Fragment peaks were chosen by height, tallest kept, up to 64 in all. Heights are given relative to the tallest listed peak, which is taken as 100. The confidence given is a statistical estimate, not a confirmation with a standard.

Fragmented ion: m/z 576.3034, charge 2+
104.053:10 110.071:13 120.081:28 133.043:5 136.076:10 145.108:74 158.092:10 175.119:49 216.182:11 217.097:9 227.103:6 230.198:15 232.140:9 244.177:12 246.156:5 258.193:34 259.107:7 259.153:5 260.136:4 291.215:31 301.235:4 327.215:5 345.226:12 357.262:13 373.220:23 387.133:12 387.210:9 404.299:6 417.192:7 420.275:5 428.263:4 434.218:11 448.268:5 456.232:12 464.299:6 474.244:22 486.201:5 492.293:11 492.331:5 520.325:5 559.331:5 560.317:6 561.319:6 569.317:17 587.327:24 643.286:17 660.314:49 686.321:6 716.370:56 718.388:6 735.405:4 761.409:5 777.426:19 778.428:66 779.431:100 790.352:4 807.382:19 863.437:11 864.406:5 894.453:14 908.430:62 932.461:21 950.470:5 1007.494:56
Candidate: (+144.10)-VTFPEC(+57.02)VR
P(correct): 99%
Formula: C48[13C]3H82N13[15N]O14S
Theoretical neutral mass: 1150.5927 Da
Precursor mass error: -0.4 ppm
Share of listed intensity explained: 37%
Bonds covered: 5 of 7
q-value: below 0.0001
Observed mass: 1150.592 Da
Peak assignments:
104.053 10 ?
110.071 13 ?
120.081 28 imm F
133.043 5 imm C(cam)
136.076 10 ?
145.108 74 intact tag
158.092 10 y1-NH3
175.119 49 y1
216.182 11 a1
217.097 9 ?
227.103 6 ?
230.198 15 ?
232.140 9 ?
244.177 12 b1
246.156 5 ?
258.193 34 ?
259.107 7 ?
259.153 5 ?
260.136 4 ?
291.215 31 ?
301.235 4 ?
327.215 5 b2-H2O
345.226 12 b2
357.262 13 ?
373.220 23 ?
387.133 12 int(PEC(+57.02))
387.210 9 ?
404.299 6 ?
417.192 7 y3-NH3
420.275 5 ?
428.263 4 ?
434.218 11 y3
448.268 5 ?
456.232 12 ?
464.299 6 a3
474.244 22 ?
486.201 5 int(PEC(+57.02)V)
492.293 11 b3
492.331 5 ?
520.325 5 ?
559.331 5 ?
560.317 6 ?
561.319 6 ?
569.317 17 ?
587.327 24 ?
643.286 17 y5-NH3
660.314 49 y5
686.321 6 ?
716.370 56 ?
718.388 6 b5
735.405 4 ?
761.409 5 ?
777.426 19 ?
778.428 66 ?
779.431 100 ?
790.352 4 y6-NH3
807.382 19 y6
863.437 11 ?
864.406 5 ?
894.453 14 ?
908.430 62 y7
932.461 21 ?
950.470 5 ?
1007.494 56 ?

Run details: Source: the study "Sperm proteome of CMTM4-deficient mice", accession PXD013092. Sample source (organism): Mus musculus. Sample conditions: material: sperm; itraq mix: Cmtm4 knockout and wild type. Proteins were digested with trypsin. Instrument for these spectra: Q Exactive.